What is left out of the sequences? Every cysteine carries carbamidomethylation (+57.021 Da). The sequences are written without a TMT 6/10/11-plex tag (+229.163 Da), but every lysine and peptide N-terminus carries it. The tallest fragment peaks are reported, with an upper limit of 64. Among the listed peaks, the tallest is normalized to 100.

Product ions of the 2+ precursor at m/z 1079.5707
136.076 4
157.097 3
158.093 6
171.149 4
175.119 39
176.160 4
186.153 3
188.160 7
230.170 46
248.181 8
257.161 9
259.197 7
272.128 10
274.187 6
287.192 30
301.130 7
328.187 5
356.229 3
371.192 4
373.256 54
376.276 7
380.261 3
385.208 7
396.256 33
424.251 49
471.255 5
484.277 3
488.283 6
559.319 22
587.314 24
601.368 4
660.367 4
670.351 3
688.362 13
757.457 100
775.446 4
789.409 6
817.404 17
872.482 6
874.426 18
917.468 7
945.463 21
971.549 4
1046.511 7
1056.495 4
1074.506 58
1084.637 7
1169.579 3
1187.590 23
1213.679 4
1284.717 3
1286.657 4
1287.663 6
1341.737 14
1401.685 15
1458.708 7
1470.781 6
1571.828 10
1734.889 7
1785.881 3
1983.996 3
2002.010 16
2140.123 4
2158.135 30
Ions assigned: 136.076 imm. Y | 157.097 internal GV | 158.093 y_1-NH3 | 175.119 y_1 | 230.170 intact tag | 257.161 y_2-NH3 | 259.197 a_1 | 274.187 y_2 | 287.192 b_1 | 301.130 internal HY | 328.187 internal LVD | 356.229 y_3-NH3 | 371.192 internal GAEL | 373.256 y_3 | 385.208 internal LVDG | 396.256 a_2 | 424.251 b_2 | 471.255 y_4-NH3 | 488.283 y_4 | 559.319 a_3 | 587.314 b_3 | 601.368 y_5 | 660.367 a_4 | 670.351 b_4-H2O | 688.362 b_4 | 757.457 y_7 | 789.409 a_5 | 817.404 b_5 | 872.482 y_8 | 874.426 b_6 | 917.468 a_7 | 945.463 b_7 | 971.549 y_9 | 1046.511 a_8 | 1056.495 b_8-H2O | 1074.506 b_8 | 1084.637 y_10 | 1169.579 b_9-H2O | 1187.590 b_9 | 1213.679 y_11 | 1284.717 y_12 | 1286.657 b_10 | 1287.663 b_10 isotope | 1341.737 y_13 | 1401.685 b_11 | 1458.708 b_12 | 1470.781 y_14 | 1571.828 y_15 | 1734.889 y_16 | 1785.881 b_15 | 2158.135 p
Hits:
1. GHYTEGAELVDGVLDVVR, 0.99
Elemental formula: C92[13C]4H153N24[15N]O31 | Mass error: -0.0 ppm

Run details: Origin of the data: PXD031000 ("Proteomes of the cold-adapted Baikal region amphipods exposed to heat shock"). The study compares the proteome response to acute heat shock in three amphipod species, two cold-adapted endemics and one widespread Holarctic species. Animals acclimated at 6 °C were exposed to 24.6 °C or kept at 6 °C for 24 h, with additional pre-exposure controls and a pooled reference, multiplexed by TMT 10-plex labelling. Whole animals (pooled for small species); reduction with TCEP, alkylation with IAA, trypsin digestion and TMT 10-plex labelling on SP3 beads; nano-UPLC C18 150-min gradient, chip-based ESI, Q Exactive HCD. Conditions of this sample: organism: Eulimnogammarus cyaneus; material: whole body; mixed conditions: heat shock (24.6 °C, 24 h), control 6 °C before and after exposition, pooled reference. Peptides were produced with trypsin as the protease. Acquisition was done on Q Exactive. Fragments with a clear isotope pattern were recalculated as singly charged ions.